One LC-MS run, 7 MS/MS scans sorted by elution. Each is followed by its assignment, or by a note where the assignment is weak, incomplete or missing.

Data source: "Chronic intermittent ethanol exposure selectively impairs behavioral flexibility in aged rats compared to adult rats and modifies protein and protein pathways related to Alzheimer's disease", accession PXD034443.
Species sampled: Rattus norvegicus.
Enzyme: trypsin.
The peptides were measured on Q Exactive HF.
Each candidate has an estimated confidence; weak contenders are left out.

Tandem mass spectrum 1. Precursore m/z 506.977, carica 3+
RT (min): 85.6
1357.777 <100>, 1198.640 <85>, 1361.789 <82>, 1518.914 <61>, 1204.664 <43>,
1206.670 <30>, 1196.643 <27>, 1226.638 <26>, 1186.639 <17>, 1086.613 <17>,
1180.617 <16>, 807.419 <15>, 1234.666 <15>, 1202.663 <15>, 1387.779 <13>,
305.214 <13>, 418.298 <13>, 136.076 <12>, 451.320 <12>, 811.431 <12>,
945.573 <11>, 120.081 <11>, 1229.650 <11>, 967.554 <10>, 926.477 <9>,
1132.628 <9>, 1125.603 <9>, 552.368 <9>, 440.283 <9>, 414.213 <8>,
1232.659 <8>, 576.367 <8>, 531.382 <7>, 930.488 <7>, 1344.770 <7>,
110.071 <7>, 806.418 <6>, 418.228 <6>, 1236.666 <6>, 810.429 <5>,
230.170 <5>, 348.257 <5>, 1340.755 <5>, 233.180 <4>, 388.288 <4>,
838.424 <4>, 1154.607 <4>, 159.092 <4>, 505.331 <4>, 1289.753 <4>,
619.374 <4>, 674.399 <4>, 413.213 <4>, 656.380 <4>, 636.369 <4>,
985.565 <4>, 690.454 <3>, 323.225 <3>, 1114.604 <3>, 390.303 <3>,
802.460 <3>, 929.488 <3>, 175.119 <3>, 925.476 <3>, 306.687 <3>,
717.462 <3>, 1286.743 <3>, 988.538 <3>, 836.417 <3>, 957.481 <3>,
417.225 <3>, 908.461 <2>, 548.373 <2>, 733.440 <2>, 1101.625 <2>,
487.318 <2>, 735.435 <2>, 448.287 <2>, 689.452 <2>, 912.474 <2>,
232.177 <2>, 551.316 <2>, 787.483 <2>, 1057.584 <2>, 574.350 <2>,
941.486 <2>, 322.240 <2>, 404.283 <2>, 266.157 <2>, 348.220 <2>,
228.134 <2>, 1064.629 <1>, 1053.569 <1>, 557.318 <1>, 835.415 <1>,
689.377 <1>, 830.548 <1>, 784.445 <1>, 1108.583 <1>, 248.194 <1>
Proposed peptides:
1. [+304.2071]-LLWIDTK[+304.2071] with a sodium ion in place of a proton (+21.982 Da); the site is not settled	0.40
2. other	0.60
Annotation:
- y1 +K[+304.2071], 451.32
- y2 +T, 552.37
- y3 +D[+21.9819], 689.38
- y4 +I, 802.46
- y5 +W, 988.54
- y6 +L, 1101.63
- y6²⁺, 551.32
- b1 +[+304.2071]-L, 418.30
- b2 +L, 531.38
- b3 +W, 717.46
- b4 +I, 830.55
- b5 +D[+21.9819], 967.55
- y4-H2O, 784.45
- a1, 390.30
- parent, 1518.91
- W immonium, 159.09
- cleaved tag, 305.21

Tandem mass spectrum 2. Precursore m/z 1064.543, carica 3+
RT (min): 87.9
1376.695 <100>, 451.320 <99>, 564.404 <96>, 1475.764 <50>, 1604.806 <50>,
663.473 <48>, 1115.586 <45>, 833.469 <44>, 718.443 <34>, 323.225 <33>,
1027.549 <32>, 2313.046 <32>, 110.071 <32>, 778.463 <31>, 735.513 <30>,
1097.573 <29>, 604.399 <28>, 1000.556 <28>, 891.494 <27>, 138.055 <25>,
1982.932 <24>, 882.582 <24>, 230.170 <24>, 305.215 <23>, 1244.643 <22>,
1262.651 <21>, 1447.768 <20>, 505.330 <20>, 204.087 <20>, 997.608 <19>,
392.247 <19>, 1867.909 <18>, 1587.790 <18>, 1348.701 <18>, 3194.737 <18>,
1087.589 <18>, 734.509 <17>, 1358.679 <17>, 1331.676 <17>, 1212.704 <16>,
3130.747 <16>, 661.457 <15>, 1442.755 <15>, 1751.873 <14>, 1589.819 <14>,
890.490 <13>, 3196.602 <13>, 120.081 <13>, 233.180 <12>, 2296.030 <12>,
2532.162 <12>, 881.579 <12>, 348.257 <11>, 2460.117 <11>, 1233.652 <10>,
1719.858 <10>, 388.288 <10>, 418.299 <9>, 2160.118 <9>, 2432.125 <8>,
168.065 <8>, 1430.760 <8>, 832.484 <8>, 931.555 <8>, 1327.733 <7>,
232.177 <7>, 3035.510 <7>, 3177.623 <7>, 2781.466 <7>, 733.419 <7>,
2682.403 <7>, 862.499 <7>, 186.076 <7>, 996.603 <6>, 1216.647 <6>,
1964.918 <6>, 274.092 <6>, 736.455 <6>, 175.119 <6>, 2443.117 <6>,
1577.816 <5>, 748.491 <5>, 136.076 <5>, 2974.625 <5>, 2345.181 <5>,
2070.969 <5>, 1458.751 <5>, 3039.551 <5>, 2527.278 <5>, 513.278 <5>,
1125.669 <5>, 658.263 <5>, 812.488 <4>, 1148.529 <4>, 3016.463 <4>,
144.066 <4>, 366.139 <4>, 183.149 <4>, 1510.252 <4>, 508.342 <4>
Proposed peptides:
1. [+304.2071]-SIVNN[+0.9840]GHSFNVEFDDSQDFAVLK[+304.2071]	0.99
Mods: a TMTpro tag on the N-terminus, deamidation on N5 and a TMTpro tag on K23
Calculated monoisotopic mass: 3190.6068 Da
Share of listed intensity explained: 31%
Organism: Rattus norvegicus
Order taken from the database: S8-Q17
Annotation:
- y1 +K[+304.2071], 451.32
- y2 +L, 564.40
- y3 +V, 663.47
- y4 +A, 734.51
- y5 +F, 881.58
- y6 +D, 996.60
- b1 +[+304.2071]-S, 392.25
- b2 +I, 505.33
- b3 +V, 604.40
- b4 +N, 718.44
- b5 +N[+0.9840], 833.47
- b6 +G, 890.49
- b7 +H, 1027.55
- a6, 862.50
- H immonium, 110.07
- F immonium, 120.08
- cleaved tag, 305.22

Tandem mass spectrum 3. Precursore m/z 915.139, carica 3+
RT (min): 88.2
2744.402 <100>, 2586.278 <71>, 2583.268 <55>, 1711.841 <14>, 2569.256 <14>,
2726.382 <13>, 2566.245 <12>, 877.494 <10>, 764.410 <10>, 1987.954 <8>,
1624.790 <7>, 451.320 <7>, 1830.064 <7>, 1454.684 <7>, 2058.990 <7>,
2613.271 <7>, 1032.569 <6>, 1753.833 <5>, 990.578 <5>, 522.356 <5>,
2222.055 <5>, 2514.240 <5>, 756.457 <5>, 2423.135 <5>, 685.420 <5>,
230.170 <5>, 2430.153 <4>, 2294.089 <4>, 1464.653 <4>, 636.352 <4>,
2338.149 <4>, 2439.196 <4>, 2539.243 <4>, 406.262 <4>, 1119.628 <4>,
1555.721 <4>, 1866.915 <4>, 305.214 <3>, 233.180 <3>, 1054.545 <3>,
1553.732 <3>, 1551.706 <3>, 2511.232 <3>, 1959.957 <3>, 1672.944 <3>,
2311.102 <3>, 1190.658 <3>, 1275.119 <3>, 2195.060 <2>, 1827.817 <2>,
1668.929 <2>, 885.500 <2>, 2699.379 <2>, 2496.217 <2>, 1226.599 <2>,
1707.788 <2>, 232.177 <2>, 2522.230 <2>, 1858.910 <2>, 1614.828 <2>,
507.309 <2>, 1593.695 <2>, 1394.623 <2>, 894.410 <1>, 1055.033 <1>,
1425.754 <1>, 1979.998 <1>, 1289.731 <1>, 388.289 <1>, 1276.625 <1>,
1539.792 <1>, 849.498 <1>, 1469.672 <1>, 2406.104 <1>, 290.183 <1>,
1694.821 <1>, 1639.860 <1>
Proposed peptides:
1. [+304.2071]-TTEQLIEAVNNGDFEAYAK[+304.2071] plus a sodium ion in place of a proton (+21.982 Da), site not determined	0.90
Organism: Rattus norvegicus
Annotation:
- y1 +K[+304.2071], 451.32
- y2 +A, 522.36
- y3 +Y, 685.42
- y4 +A, 756.46
- y5 +E, 885.50
- y6 +F, 1032.57
- y8 +GD[+21.9819], 1226.60
- y10 +NN, 1454.68
- y12 +AV, 1624.79
- y13 +E, 1753.83
- y14 +I, 1866.92
- y15 +L, 1980.00
- y18 +TEQ, 2338.15
- b1 +[+304.2071]-T, 406.26
- b2 +T, 507.31
- b3 +E, 636.35
- b4 +Q, 764.41
- b5 +L, 877.49
- b6 +I, 990.58
- b7 +E, 1119.63
- b8 +A, 1190.66
- b9 +V, 1289.73
- b13, 1711.84
- b14 +F, 1858.91
- b15 +E, 1987.95
- b16 +A, 2058.99
- b17 +Y, 2222.06
- b13-NH3, 1694.82
- a5, 849.50
- a15, 1959.96
- cleaved tag, 305.21

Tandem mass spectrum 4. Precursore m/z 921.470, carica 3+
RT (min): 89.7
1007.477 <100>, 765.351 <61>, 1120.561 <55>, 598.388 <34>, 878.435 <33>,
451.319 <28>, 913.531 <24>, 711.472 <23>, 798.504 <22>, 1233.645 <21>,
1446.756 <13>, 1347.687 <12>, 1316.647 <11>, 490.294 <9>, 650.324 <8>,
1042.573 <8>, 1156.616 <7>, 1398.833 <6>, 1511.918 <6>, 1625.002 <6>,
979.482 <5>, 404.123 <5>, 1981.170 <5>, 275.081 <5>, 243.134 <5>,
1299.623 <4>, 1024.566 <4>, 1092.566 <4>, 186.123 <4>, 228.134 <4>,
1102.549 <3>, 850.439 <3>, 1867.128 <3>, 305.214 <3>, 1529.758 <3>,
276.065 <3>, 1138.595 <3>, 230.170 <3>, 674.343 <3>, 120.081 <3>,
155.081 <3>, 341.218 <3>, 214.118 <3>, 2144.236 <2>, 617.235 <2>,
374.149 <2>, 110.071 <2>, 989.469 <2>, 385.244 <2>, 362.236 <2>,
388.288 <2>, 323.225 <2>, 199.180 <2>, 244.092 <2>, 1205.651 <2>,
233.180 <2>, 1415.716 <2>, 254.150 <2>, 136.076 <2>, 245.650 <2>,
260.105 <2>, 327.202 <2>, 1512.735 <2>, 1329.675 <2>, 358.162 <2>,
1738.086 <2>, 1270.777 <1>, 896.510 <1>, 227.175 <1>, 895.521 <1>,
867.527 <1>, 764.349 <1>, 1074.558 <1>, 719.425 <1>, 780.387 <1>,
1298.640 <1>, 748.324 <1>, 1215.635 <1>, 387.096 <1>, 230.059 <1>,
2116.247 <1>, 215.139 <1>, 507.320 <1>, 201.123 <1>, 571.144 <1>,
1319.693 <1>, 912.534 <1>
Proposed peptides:
1. [+304.2071]-GQC[+57.0215]DLELINVC[+57.0215]NEN[+0.9840]SLFK[+304.2071]	0.99
Mods: a TMTpro tag on the N-terminus, carbamidomethylation on C3, carbamidomethylation on C11, deamidation on N14 and a TMTpro tag on K18
Calculated monoisotopic mass: 2761.3912 Da
Share of listed intensity explained: 89%
Organism: Rattus norvegicus
Order taken from the database: none
Annotation:
- y1 +K[+304.2071], 451.32
- y2 +F, 598.39
- y3 +L, 711.47
- y4 +S, 798.50
- y5 +N[+0.9840], 913.53
- y6 +E, 1042.57
- y7 +N, 1156.62
- y8 +C[+57.0215], 1316.65
- y9 +V, 1415.72
- y10 +N, 1529.76
- b1 +[+304.2071]-G, 362.24
- b2 +Q, 490.29
- b3 +C[+57.0215], 650.32
- b4 +D, 765.35
- b5 +L, 878.44
- b6 +E, 1007.48
- b7 +L, 1120.56
- b8 +I, 1233.65
- b9 +N, 1347.69
- b10 +V, 1446.76
- y5-H2O, 895.52
- y5-NH3, 896.51
- y6-H2O, 1024.57
- y7-H2O, 1138.60
- y8-H2O, 1298.64
- y8-NH3, 1299.62
- y10-NH3, 1512.74
- b4-NH3, 748.32
- b6-H2O, 989.47
- b7-H2O, 1102.55
- b8-H2O, 1215.64
- b9-H2O, 1329.68
- a5, 850.44
- a6, 979.48
- a7, 1092.57
- a8, 1205.65
- a9, 1319.69
- int. NV-CO, 186.12
- int. LI-CO, 199.18
- int. SL, 201.12
- int. NV, 214.12
- int. LE-CO, 215.14
- int. LI, 227.18
- int. IN, 228.13
- int. LE, 243.13
- int. NE, 244.09
- int. VC[+57.0215], 260.11
- int. C[+57.0215]N, 275.08
- int. C[+57.0215]D, 276.07
- int. INV, 327.20
- int. LIN, 341.22
- int. DLE, 358.16
- int. NVC[+57.0215], 374.15
- int. QC[+57.0215]D, 404.12
- F immonium, 120.08
- cleaved tag, 305.21

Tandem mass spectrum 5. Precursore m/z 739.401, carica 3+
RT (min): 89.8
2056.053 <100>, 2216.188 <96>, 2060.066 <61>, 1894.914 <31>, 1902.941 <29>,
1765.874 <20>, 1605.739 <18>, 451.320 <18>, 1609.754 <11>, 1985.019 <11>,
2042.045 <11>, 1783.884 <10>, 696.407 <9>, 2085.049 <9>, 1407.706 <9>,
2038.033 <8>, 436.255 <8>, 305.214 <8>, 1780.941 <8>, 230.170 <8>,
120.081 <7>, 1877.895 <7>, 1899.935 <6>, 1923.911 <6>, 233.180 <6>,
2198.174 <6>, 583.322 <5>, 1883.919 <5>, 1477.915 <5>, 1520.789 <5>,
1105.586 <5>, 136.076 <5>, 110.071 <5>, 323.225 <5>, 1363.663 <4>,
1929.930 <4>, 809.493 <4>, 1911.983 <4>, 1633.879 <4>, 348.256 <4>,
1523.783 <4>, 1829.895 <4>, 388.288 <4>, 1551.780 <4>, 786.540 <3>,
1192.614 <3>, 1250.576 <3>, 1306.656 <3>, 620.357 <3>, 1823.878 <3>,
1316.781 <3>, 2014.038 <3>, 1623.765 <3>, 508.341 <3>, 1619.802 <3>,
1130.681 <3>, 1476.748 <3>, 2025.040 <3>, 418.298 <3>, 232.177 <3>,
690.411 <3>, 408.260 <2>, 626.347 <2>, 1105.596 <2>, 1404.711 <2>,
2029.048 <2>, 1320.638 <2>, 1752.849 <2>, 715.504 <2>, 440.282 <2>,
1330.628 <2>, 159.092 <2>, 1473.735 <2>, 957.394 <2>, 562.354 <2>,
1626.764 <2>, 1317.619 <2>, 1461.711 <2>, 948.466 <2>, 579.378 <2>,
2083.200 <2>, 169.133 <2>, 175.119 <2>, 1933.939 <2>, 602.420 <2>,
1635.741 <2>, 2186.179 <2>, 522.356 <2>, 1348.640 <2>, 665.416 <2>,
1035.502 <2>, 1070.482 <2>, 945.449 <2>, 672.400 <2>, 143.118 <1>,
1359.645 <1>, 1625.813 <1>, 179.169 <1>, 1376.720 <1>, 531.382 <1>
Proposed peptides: no reliable match

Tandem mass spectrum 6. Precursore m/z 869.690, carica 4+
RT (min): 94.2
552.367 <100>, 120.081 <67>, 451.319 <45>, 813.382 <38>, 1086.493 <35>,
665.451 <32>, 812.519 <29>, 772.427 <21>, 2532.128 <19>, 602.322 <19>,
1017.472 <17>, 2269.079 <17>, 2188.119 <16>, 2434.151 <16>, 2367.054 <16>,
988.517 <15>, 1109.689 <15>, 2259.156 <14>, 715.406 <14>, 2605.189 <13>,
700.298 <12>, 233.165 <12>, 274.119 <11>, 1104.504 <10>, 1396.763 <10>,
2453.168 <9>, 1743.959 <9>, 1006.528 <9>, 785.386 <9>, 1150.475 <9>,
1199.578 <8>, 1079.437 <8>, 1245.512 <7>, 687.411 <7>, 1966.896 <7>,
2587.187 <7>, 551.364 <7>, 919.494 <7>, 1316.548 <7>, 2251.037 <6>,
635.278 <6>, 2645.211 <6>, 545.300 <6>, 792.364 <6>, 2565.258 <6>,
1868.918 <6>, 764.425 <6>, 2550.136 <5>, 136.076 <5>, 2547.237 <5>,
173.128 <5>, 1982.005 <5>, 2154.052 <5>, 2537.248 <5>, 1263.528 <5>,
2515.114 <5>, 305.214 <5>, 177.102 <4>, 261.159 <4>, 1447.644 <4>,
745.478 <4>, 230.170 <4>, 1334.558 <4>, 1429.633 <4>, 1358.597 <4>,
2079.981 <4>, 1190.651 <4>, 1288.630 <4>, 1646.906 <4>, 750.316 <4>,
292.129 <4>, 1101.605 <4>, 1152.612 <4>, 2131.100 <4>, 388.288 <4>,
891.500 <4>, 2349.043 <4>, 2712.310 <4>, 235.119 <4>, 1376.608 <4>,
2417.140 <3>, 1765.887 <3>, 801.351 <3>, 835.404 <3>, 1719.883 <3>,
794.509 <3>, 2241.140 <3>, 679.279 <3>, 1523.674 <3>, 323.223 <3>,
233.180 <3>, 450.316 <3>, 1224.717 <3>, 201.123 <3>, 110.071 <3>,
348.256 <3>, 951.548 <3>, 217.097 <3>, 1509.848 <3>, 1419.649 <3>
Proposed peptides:
1. [+304.2071]-GNS[+79.9663]GLGFSIAGGTDNPHIGDDPSIFITK[+304.2071]	0.95
Mods: a TMTpro tag on the N-terminus, phosphorylation on S3 and a TMTpro tag on K28
Calculated monoisotopic mass: 3474.7318 Da
Share of listed intensity explained: 72%
Organism: Rattus norvegicus
Order taken from the database: G1-G4, G6-F7, G12-N15, G19-D20, P22-I24
Annotation:
- y1 +K[+304.2071], 451.32
- y2 +T, 552.37
- y3 +I, 665.45
- y4 +F, 812.52
- y7 +PSI, 1109.69
- y8 +D, 1224.72
- y10 +GD, 1396.76
- y11 +I, 1509.85
- y12 +H, 1646.91
- y13 +P, 1743.96
- y17, 2131.10
- y18 +G, 2188.12
- y19 +A, 2259.16
- b4, 700.30
- b5 +L, 813.38
- b7 +GF, 1017.47
- b8 +S, 1104.50
- b10 +IA, 1288.63
- b17, 1966.90
- b18 +I, 2079.98
- b21 +GDD, 2367.05
- y4-H2O, 794.51
- y19-H2O, 2241.14
- b3-H3PO4, 545.30
- b4-H3PO4, 602.32
- b5-H3PO4, 715.41
- b6-H3PO4, 772.43
- b7-H3PO4, 919.49
- b8-H3PO4, 1006.53
- b8-H2O, 1086.49
- b9-H2O, 1199.58
- b10-H3PO4, 1190.65
- b17-H3PO4, 1868.92
- b18-H3PO4, 1982.01
- b20-H3PO4, 2154.05
- b21-H3PO4, 2269.08
- b21-H2O, 2349.04
- b23-H3PO4, 2453.17
- a5, 785.39
- int. SI-CO, 173.13
- int. SI, 201.12
- int. IF-CO, 233.17
- int. PH, 235.12
- int. IF, 261.16
- int. GFS-H2O, 274.12
- int. GFS, 292.13
- int. PHIGDD, 635.28
- H immonium, 110.07
- F immonium, 120.08
- cleaved tag, 305.21

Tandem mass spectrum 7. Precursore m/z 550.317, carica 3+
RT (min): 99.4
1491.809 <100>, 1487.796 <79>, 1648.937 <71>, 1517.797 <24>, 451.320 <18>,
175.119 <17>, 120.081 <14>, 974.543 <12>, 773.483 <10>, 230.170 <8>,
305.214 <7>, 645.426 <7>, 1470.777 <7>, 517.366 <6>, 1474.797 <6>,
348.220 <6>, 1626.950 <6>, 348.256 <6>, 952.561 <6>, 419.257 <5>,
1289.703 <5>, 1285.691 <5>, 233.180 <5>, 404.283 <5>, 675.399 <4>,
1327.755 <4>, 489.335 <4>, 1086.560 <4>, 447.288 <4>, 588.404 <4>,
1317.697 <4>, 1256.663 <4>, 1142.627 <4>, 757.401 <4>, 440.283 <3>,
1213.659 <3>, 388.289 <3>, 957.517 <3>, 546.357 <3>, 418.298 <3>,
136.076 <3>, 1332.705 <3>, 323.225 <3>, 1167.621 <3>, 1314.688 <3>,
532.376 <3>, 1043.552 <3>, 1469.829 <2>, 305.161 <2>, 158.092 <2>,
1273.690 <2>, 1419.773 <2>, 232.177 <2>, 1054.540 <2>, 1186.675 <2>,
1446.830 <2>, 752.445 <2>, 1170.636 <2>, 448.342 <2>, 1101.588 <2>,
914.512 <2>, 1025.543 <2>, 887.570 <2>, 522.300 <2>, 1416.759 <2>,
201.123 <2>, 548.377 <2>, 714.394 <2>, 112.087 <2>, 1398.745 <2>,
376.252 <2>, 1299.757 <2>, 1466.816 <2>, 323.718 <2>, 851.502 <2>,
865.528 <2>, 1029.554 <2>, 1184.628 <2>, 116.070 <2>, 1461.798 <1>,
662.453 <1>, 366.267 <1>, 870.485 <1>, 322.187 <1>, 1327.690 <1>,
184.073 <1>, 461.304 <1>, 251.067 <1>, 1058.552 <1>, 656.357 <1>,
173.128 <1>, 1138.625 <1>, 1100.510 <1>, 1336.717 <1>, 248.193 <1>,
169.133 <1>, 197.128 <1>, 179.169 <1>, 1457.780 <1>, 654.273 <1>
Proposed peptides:
1. [+304.2071]-AAVESLGFILFR with a sodium ion in place of a proton (+21.982 Da) (unlocalised)	0.75
2. other	0.25
Annotation:
- y1 +R, 175.12
- y2 +F, 322.19
- y6, 752.45
- y7 +L, 865.53
- y8 +S, 952.56
- y11 +AVE[+21.9819], 1273.69
- b1 +[+304.2071]-A, 376.25
- b2 +A, 447.29
- b3 +V, 546.36
- b8, 1101.59
- b10 +IL, 1327.76
- y1-NH3, 158.09
- y2-NH3, 305.16
- y9-NH3, 1086.56
- y11-NH3, 1256.66
- a1, 348.26
- a10, 1299.76
- parent, 1648.94
- R-NH3 immonium, 112.09
- F immonium, 120.08
- cleaved tag, 305.21